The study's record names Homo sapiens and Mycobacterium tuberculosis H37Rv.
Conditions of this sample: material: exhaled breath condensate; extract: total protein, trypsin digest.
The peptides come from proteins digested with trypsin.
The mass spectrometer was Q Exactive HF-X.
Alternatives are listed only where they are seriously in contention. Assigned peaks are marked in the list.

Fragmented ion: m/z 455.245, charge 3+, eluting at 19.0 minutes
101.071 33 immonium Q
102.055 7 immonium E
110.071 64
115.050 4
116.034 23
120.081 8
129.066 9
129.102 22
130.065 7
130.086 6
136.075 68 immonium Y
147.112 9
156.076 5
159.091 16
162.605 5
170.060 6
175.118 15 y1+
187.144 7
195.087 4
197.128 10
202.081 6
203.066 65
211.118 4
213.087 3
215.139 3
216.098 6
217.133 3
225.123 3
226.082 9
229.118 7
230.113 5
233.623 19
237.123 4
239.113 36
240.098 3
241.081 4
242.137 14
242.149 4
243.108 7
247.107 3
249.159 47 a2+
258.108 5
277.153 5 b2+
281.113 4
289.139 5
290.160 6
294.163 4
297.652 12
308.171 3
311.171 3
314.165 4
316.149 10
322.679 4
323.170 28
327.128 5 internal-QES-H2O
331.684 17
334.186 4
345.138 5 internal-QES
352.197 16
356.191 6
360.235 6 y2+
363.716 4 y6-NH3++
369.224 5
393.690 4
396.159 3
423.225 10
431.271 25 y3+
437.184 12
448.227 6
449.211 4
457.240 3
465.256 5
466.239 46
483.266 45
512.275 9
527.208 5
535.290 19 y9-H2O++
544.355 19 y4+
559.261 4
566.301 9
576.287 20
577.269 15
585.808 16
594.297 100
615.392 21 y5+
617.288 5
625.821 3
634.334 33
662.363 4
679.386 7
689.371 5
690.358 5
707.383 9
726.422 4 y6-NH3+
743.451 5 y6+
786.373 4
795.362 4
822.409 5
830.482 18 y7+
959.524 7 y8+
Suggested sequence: YIQESQALAK(+57.02)R (40%); none of these (60%)
Observed mass: 1362.713 Da